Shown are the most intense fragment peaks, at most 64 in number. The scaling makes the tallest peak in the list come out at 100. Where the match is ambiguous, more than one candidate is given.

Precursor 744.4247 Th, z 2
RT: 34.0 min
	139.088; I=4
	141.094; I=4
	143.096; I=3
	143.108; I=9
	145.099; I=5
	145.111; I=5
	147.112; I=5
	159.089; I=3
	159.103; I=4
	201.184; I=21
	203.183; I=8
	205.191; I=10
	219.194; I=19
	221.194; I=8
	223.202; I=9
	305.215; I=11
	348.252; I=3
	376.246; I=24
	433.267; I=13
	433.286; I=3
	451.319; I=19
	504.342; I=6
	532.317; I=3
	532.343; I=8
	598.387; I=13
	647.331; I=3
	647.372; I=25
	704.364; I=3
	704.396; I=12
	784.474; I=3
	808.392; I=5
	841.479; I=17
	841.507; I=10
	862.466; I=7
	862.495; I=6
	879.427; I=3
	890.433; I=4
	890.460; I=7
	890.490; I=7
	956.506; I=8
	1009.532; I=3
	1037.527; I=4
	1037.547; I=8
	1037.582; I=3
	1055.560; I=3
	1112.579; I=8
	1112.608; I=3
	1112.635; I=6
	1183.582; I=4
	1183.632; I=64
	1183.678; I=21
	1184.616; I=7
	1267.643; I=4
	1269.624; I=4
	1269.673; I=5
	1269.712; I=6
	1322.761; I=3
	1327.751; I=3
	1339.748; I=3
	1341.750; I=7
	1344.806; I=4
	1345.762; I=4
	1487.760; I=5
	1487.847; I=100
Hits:
* [iTRAQ8plex]-AGVDGWFK[iTRAQ8plex] [0.99]
Modified residues: an iTRAQ 8-plex tag on the N-terminus and an iTRAQ 8-plex tag on K8
Molecular formula: C56[13C]14H106N16[15N]2O17
Calculated monoisotopic mass: 1486.8394 Da
Matched intensity: 45%
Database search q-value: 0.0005
Organism: Felis catus
Measured neutral mass: 1486.835 Da
Interpreted peaks:
ion	m/z
y1	451.319
y2	598.387
y3	784.474
y4	841.479
y5	956.506
y7	1112.608
b1	376.246
b2	433.267
b3	532.343
b4	647.372
b5	704.396
b6	890.460
b7	1037.527
y6-H2O	1037.582
a1	348.252
a3	504.342
p	1487.847
W immonium	159.089
whole tag	305.215

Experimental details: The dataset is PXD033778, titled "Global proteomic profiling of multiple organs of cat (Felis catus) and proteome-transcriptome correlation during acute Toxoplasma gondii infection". Sample species: Felis catus. The sample: time: 7 days post-infection. Enzyme used for proteolysis: trypsin. The peptides were measured on TripleTOF 5600.